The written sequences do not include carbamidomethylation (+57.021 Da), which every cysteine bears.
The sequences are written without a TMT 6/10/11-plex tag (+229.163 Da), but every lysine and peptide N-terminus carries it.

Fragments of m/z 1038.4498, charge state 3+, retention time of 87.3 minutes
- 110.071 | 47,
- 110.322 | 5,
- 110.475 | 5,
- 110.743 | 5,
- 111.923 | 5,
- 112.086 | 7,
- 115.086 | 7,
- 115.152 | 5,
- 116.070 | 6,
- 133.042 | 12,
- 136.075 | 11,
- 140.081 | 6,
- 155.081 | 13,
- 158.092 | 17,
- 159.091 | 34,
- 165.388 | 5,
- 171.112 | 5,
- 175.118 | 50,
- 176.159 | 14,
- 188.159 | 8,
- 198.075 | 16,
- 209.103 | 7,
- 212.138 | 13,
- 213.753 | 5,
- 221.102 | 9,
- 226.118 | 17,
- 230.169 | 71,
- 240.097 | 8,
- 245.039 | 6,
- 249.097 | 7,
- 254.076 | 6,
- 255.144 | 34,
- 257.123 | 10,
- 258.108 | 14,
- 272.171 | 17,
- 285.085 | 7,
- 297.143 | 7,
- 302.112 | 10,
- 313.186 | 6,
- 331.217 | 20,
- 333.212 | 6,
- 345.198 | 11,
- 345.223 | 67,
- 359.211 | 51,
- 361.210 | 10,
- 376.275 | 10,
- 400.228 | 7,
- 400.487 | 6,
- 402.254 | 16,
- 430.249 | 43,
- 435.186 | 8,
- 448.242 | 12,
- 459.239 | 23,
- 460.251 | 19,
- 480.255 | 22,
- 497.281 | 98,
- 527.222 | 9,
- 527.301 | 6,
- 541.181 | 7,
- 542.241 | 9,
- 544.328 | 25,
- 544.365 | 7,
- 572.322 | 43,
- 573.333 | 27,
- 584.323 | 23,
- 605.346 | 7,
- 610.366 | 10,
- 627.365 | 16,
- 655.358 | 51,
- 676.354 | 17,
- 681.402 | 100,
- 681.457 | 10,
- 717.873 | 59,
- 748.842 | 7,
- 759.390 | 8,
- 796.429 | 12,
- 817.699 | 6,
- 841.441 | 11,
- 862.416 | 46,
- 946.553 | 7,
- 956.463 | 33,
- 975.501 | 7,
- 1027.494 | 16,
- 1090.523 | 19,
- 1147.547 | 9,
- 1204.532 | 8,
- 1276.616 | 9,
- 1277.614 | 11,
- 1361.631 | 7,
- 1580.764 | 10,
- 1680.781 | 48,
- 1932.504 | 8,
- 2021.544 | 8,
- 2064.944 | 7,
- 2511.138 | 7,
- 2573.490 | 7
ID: EAPGAWDCSVEN(+0.98)GGCEHACN(+0.98)AIPGAPR
P(correct): 80%
Other possibilities: none of these, 20%
Observed mass: 3112.328 Da
Peak identities: y1 (175.118); y2 (272.171); y4 (400.228); y5 (497.281); y6 (610.366); y7 (681.402); y8 (796.429); y10 (1027.494); b1 (359.211); b2 (430.249); b3 (527.301); b4 (584.323); b5 (655.358); b6 (841.441); b7 (956.463); y1-17 (158.092); y2-17 (255.144); y5-17 (480.255); a1 (331.217); a2 (402.254); a5 (627.365); int(PG) (155.081); int(HA) (209.103); int(APG) (226.118); int(WD) (302.112); int(PGAWD) (527.222); imm. H (110.071); imm. R-17 (112.086); imm. C(cam) (133.042); imm. W (159.091); whole tag (230.169)

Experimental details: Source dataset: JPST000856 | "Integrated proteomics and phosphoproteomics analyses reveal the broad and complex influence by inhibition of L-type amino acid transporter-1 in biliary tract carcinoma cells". Sample source (organism): Homo sapiens. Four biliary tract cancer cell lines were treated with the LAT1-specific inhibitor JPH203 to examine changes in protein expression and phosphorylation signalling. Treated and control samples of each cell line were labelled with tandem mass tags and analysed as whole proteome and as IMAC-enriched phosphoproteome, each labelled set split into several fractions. Conditions of this sample: strain: KKU-213; material: biliary tract cancer cells; extract: whole proteome. The digest was prepared with trypsin. MS instrument: Q Exactive.